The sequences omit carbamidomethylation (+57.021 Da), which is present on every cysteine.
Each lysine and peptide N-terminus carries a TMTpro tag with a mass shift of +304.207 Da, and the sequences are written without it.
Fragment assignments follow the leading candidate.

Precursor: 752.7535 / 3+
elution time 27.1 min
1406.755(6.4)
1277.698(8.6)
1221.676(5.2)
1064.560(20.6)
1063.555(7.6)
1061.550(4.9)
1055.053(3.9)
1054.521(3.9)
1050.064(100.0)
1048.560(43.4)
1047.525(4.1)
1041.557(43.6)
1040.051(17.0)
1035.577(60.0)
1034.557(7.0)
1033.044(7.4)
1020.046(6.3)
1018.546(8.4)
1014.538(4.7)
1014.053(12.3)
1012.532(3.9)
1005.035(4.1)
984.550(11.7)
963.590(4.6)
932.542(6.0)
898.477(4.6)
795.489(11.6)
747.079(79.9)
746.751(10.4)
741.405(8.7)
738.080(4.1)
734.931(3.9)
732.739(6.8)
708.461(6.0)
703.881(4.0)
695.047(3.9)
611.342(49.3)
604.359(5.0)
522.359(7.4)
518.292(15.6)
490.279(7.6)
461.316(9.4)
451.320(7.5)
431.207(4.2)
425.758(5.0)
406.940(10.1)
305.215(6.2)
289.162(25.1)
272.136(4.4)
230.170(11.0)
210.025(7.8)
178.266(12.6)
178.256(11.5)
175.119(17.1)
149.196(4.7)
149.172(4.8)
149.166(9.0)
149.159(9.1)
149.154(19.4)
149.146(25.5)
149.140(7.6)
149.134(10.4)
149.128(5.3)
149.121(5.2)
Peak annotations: 175.119 [y(1)], 272.136 [y(2)-NH3], 289.162 [y(2)], 305.215 [whole tag], 425.758 [y(4)^2], 461.316 [b(1)], 490.279 [y(5)^2], 518.292 [b(7)^2], 611.342 [y(7)^2], 703.881 [b(10)^2], 746.751 [p-H2O^3], 747.079 [p-NH3^3], 898.477 [y(13)^2], 984.550 [b(12)^2], 1018.546 [b(7)-NH3], 1035.577 [b(7)], 1221.676 [y(7)], 1277.698 [b(9)], 1406.755 [b(10)]
Peptide call: RLASTSDIEEKENR, probability 90%
Mods: only the fixed ones
Elemental formula: C82[13C]14H164N24[15N]4O33
Matched intensity: 39%
Backbone bonds with an ion: 6 of 13
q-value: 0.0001
Protein's organism: Mus musculus
Stretches of unproven order: L2-D7, I8-E9, K11-E12

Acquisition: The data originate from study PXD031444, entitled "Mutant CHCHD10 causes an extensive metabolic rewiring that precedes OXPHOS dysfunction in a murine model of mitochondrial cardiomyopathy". Sample origin: Mus musculus. Sample conditions: material: heart. The proteins underwent trypsin digestion. Fragmentation: HCD; instrument: Orbitrap Fusion Lumos.